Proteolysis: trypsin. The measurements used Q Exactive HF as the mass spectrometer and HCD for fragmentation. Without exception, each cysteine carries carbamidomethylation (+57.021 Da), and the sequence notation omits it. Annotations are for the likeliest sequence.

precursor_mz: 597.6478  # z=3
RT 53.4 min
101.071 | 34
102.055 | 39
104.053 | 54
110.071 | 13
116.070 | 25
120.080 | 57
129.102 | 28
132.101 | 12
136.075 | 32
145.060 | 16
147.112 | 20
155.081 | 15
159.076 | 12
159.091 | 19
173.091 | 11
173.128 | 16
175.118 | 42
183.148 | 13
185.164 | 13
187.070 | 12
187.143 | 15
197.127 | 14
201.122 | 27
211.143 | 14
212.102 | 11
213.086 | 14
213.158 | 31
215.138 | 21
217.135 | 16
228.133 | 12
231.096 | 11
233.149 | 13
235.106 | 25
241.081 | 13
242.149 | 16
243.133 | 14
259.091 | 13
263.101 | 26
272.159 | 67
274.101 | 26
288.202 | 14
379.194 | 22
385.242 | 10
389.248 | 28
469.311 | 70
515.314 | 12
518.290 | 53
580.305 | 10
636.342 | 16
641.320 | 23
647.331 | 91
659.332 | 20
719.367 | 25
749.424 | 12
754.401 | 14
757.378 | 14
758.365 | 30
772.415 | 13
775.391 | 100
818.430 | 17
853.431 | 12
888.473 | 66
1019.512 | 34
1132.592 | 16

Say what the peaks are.
ion	m/z
y1	175.118
y2	288.202
y3	389.248
y4	518.290
y5	647.331
y6	775.391
y7	888.473
y8	1019.512
y9	1132.592
b2	201.122
b7	659.332
b8	772.415
y6-H2O	757.378
y6-NH3	758.365
y6-H2O^2+	379.194
b7-H2O	641.320
b8-H2O	754.401
a2	173.128
internal TA-H2O	155.081
internal SA	159.076
internal TA	173.091
internal TI-CO	187.143
internal TI-H2O	197.127
internal ET-H2O	213.086
internal TI	215.138
internal ET	231.096
internal EE-H2O	241.081
internal LQ	242.149
internal EE	259.091
immonium Q	101.071
immonium E	102.055
immonium M	104.053

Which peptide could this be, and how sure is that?
#1 LSSAQTALMLQEETIR - 99%

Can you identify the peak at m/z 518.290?
m/z 518.290 represents y4, namely the last 4 residues (ETIR), charge 1+.

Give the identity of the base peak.
mz=775.391; ion=y6; description=the last 6 residues (QEETIR), charge 1+

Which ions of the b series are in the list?
b2, b7 and b8.